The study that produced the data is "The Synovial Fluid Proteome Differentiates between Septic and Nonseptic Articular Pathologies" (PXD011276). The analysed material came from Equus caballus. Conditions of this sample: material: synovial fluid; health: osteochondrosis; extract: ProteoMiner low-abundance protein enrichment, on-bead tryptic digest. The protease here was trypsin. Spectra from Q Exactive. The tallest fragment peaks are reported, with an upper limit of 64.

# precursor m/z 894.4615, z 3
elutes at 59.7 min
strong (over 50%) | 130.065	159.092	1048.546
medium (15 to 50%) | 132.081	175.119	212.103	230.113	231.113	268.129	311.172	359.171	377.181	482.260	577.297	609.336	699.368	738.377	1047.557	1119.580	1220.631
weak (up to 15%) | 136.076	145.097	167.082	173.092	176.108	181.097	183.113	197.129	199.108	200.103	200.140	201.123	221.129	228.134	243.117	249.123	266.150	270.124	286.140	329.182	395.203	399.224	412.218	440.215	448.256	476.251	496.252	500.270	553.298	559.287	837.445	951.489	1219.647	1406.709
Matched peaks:
175.119: y1
395.203: y3
496.252: y4
609.336: y5
738.377: y6
837.445: y7
951.489: y8
1048.546: y9
1119.580: y10
1220.631: y11
1406.709: y12
249.123: b2
377.181: b3
476.251: b4
577.297: b5
231.113: b2-18
359.171: b3-18
559.287: b5-18
221.129: a2
448.256: a4
145.097: internal-TA-28
173.092: internal-TA
181.097: internal-TP-18
183.113: internal-VT-18
199.108: internal-TP
200.103: internal-AQ
200.140: internal-QV-28
201.123: internal-VT
212.103: internal-PN
228.134: internal-QV
230.113: internal-TQ
268.129: internal-PTS-18
286.140: internal-PTS
311.172: internal-PNV
329.182: internal-TQV
399.224: internal-VTPT
440.215: internal-PNVQ[+0.9840]
500.270: internal-PTSLT
553.298: internal-PNVQ[+0.9840]L
136.076: Imm-Y
159.092: Imm-W
Suggested sequence: FTQVTPTSLTAQWTAPNVQ[+0.9840]LTGYR
Certainty: very high, 99%
PTMs: deamidation on Q19
Theoretical neutral mass: 2680.3497 Da
Precursor mass error: +4.8 ppm
Cleavages seen: 15 of 23
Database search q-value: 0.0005
From protein: Fibronectin (FN1, Q28377)
Protein's organism: Equus caballus
Neutral mass: 2680.363 Da
Order taken from the database: F1-T2, P6-Q12, G22-Y23